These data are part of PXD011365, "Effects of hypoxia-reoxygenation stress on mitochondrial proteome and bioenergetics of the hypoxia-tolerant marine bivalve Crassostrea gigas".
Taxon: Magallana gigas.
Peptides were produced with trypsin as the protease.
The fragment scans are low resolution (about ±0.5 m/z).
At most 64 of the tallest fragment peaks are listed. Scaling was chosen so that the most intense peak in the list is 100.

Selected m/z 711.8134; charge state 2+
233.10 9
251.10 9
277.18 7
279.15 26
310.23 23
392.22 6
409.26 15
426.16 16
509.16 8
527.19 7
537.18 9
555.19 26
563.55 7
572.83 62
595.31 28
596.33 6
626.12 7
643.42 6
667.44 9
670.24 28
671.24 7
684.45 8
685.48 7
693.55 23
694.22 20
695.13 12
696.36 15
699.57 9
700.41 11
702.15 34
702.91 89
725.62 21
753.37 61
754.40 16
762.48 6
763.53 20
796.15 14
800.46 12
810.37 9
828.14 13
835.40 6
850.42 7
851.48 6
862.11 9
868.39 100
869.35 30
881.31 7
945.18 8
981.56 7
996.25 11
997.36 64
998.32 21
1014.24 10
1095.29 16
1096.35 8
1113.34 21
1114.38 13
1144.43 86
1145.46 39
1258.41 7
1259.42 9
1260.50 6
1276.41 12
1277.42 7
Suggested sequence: YDFEDGTWVYK, 0.99
Mods: none | Mass error: -1.2 ppm | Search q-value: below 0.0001 | Order not fixed by the main ion series: none
Annotation:
233.10 9 ?
251.10 9 a2
277.18 7 ?
279.15 26 b2
310.23 23 y2
392.22 6 y3-NH3
409.26 15 y3
426.16 16 b3
509.16 8 ?
527.19 7 a4
537.18 9 b4-H2O
555.19 26 b4
563.55 7 ?
572.83 62 y9++
595.31 28 y4
596.33 6 y4 isotope
626.12 7 ?
643.42 6 ?
667.44 9 ?
670.24 28 b5
671.24 7 b5 isotope
684.45 8 ?
685.48 7 ?
693.55 23 ?
694.22 20 ?
695.13 12 ?
696.36 15 y5
699.57 9 ?
700.41 11 ?
702.15 34 ?
702.91 89 prec-H2O++
725.62 21 ?
753.37 61 y6
754.40 16 y6 isotope
762.48 6 ?
763.53 20 ?
796.15 14 ?
800.46 12 ?
810.37 9 b7-H2O
828.14 13 ?
835.40 6 ?
850.42 7 y7-H2O
851.48 6 ?
862.11 9 ?
868.39 100 y7
869.35 30 y7 isotope
881.31 7 ?
945.18 8 ?
981.56 7 ?
996.25 11 ?
997.36 64 y8
998.32 21 y8 isotope
1014.24 10 b8
1095.29 16 ?
1096.35 8 ?
1113.34 21 b9
1114.38 13 b9 isotope
1144.43 86 y9
1145.46 39 y9 isotope
1258.41 7 b10-H2O
1259.42 9 y10
1260.50 6 y10 isotope
1276.41 12 b10
1277.42 7 b10 isotope